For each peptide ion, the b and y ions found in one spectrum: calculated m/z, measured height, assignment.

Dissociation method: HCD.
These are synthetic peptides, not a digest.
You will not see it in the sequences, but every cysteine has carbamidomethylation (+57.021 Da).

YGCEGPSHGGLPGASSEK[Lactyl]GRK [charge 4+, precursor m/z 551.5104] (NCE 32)
(147.1128 999)(y1+) (221.0921 778)(b2+) (280.6794 66)(y4++) (303.2139 28)(y2+) (363.5280 271)(y10+++)
(420.2299 85)(y12+++) (432.2327 170)(y7++) (439.2370 45)(y13+++) (467.7513 127)(y8++) (484.9233 172)(y14+++)
(496.2620 168)(y9++) (544.7884 792)(y10++) (546.2849 923)(y16+++) (560.3514 347)(y4+) (601.3304 33)(y11++)
(608.3063 483)(y18+++) (615.2687 42)(b18+++) (629.8411 111)(y12++) (634.2759 157)(b19+++) (658.3519 416)(y13++)
(680.6570 67)(y20+++) (689.3940 162)(y5+) (726.8813 94)(y14++) (776.4261 170)(y6+) (818.9237 227)(y16++)
(847.4344 152)(y17++) (863.4581 350)(y7+) (991.5167 140)(y9+) (1088.5695 65)(y10+) (1201.6536 92)(y11+)

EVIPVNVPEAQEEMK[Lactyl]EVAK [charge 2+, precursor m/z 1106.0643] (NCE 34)
(147.1128 66)(y1+) (218.1499 70)(y2+) (229.1183 335)(b2+) (317.2183 64)(y3+) (342.2024 34)(b3+)
(446.2609 55)(y4+) (646.3770 151)(y5+) (730.8505 45)(y12++) (751.4349 32)(b7+) (777.4175 74)(y6+)
(906.4601 85)(y7+) (1035.5027 89)(y8+) (1163.5613 40)(y9+) (1234.5984 65)(y10+) (1363.6410 36)(y11+)
(1460.6937 999)(y12+) (1559.7622 41)(y13+) (1673.8051 64)(y14+) (1869.9263 52)(y16+)

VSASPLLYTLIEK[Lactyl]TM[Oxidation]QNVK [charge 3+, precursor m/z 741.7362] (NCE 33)
(147.1128 644)(y1+) (187.1077 519)(b2+) (246.1812 136)(y2+) (258.1448 126)(b3+) (345.1768 142)(b4+)
(360.2242 221)(y3+) (488.2827 232)(y4+) (635.3181 464)(y5+) (668.3978 282)(b7+) (736.3658 869)(y6+)
(936.4819 562)(y7+) (1065.5245 999)(y8+) (1178.6085 374)(y9+) (1287.7195 230)(b12+) (1291.6926 142)(y10+)

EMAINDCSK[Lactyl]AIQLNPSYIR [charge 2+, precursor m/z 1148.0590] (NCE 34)
(175.1190 251)(y1+) (261.0904 291)(b2+) (288.2030 168)(y2+) (332.1275 327)(b3+) (445.2115 38)(b4+)
(451.2664 98)(y3+) (538.2984 55)(y4+) (635.3511 999)(y5+) (674.2814 47)(b6+) (749.3940 548)(y6+)
(862.4781 403)(y7+) (990.5367 947)(y8+) (1103.6207 563)(y9+) (1174.6578 653)(y10+) (1374.7739 280)(y11+)
(1461.8060 306)(y12+)

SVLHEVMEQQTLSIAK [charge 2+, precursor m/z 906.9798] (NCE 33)
(147.1128 400)(y1+) (187.1077 330)(b2+) (218.1499 677)(y2+) (300.1918 95)(b3+) (331.2340 220)(y3+)
(418.2660 620)(y4+) (437.2507 670)(b4+) (463.2260 101)(b8++) (531.3501 217)(y5+) (566.2933 999)(b5+)
(591.2846 146)(b10++) (632.3978 206)(y6+) (641.8085 218)(b11++) (665.3617 776)(b6+) (698.3505 55)(b12++)
(757.3876 699)(y13++) (760.4564 141)(y7+) (796.4022 328)(b7+) (813.9296 120)(y14++) (888.5149 212)(y8+)
(925.4448 421)(b8+) (1017.5575 288)(y9+) (1053.5034 290)(b9+) (1148.5980 696)(y10+) (1181.5619 287)(b10+)
(1247.6664 829)(y11+) (1282.6096 175)(b11+) (1376.7090 837)(y12+) (1513.7679 256)(y13+)

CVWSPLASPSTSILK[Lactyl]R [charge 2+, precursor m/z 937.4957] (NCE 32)
(175.1190 833)(y1+) (375.2350 120)(y2+) (488.3191 248)(y3+) (530.8035 80)(y9++) (601.4032 58)(y4+)
(688.4352 64)(y5+) (743.3545 21)(b6+) (814.3916 62)(b7+) (857.4803 12)(y15++) (876.5149 78)(y7+)
(973.5677 711)(y8+) (1060.5997 461)(y9+) (1131.6368 408)(y10+) (1244.7208 102)(y11+) (1341.7737 999)(y12+)
(1386.6722 11)(b13+) (1428.8057 181)(y13+) (1614.8850 13)(y14+)

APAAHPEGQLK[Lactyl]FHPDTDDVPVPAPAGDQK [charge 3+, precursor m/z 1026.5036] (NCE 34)
(169.0972 641)(b2+) (240.1343 606)(b3+) (448.2303 579)(b5+) (615.3097 999)(y6+) (728.8702 207)(b13++)
(783.3995 705)(y8+) (859.4057 182)(b9+) (979.5208 433)(y10+) (1049.9951 390)(b19++) (1315.6403 401)(y24++)
(1316.1455 308)(b25++) (1621.7704 272)(y16+)

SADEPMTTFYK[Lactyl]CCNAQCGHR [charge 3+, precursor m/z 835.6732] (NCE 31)
(159.0764 835)(b2+) (175.1190 555)(y1+) (274.1034 999)(b3+) (312.1779 78)(y2+) (369.1993 224)(y3+)
(403.1460 123)(b4+) (421.6879 8)(y7++) (500.1987 34)(b5+) (529.2300 53)(y4+) (672.2949 20)(b11++)
(681.7766 35)(y10++) (833.3345 9)(b8+) (836.8425 18)(y12++) (889.3469 8)(b14++) (1002.3992 193)(y8+)
(1503.6130 10)(b12+)